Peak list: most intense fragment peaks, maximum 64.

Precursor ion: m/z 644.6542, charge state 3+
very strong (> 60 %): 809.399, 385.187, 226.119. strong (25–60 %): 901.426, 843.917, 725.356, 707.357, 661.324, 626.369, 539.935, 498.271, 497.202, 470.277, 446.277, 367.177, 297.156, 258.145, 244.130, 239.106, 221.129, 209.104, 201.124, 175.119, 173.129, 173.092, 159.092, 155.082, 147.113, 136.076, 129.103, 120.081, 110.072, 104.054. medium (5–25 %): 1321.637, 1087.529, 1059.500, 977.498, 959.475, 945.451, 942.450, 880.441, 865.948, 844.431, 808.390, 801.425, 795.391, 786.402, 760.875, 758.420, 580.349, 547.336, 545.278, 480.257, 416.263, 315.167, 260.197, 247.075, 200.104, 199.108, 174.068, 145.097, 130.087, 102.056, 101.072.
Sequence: ATAAPAGAPPQPQDLEFTK + a sodium ion in place of a proton (+21.982 Da) (site open)
Match confidence: possible
Identified fragments: y15 2+ = 809.399, b3-H2O = 226.119, y1 = 147.113, y1-H2O = 129.103, y11 2+ = 661.324, b3 = 244.130, F immonium = 120.081, b2-H2O = 155.082, b4-H2O = 297.156, b2 = 173.092, y13 2+ = 725.356, y1-NH3 = 130.087, y14 2+ = 760.875, a2 = 145.097, y11 = 1321.637, b4 = 315.167, y17 2+ = 880.441, E immonium = 102.056, int. AGA = 200.104, Q immonium = 101.072

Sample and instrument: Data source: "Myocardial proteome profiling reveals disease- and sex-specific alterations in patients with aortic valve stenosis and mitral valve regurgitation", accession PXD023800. The sample under study is from Homo sapiens. Sample details: run type: pooled QC; method: Q Exactive HF-X, label-free data-dependent acquisition, unfractionated. The proteins had been digested by trypsin. The technique used to fragment the peptides was HCD.